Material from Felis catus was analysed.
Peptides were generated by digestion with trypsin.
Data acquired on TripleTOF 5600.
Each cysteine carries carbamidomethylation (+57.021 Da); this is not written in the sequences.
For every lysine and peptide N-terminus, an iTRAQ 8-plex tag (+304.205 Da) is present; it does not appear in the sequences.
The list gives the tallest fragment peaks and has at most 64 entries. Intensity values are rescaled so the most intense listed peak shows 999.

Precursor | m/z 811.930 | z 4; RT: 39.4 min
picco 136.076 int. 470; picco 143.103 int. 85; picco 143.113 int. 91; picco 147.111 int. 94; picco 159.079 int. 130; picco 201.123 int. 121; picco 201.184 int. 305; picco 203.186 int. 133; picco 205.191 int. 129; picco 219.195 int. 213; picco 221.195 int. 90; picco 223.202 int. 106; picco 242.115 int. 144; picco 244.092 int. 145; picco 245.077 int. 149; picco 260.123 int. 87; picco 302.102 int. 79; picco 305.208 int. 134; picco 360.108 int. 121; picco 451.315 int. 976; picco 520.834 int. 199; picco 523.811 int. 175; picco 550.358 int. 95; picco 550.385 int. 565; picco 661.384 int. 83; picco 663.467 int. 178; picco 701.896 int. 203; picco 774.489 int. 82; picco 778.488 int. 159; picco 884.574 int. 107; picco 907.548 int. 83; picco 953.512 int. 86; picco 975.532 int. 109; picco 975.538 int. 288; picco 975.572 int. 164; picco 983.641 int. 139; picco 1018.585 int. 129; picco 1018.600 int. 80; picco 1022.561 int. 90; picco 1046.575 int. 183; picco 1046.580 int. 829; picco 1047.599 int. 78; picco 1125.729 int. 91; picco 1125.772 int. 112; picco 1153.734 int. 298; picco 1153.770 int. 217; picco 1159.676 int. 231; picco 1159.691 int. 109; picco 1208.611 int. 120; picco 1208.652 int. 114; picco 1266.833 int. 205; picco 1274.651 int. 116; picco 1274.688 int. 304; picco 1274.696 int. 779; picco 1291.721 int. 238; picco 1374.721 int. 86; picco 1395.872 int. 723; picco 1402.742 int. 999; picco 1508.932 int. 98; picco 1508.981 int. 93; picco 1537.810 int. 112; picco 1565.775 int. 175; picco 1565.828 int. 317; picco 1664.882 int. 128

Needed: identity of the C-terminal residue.
Lysine, K.

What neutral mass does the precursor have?
The expression (m/z − 1.00728) × 4 evaluates to 3243.691 Da.

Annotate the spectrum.
y1 +K 451.315; y2 +V 550.385; y3 +L 663.467; y4 +D 778.488; y5 +E 907.548; y6 +D 1022.561; y8 +GE 1208.611; b3 +RAE 661.384; b4 +I 774.489; b6 +SN 975.538; b7 +A 1046.580; b8 +I 1159.676; b9 +D 1274.696; b10 +Q 1402.742; b10(2+) 701.896; b11 +Y 1565.828; b12 +V 1664.882; b15-18(2+) 953.512; a7 1018.585; a11 1537.810; int IS 201.123; int DQ 244.092; int ED 245.077; int TGT 260.123; Y immonium 136.076; intact tag 305.208

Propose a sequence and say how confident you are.
RAEISNAIDQYVTGTIGEDEDLVK, probability 0.99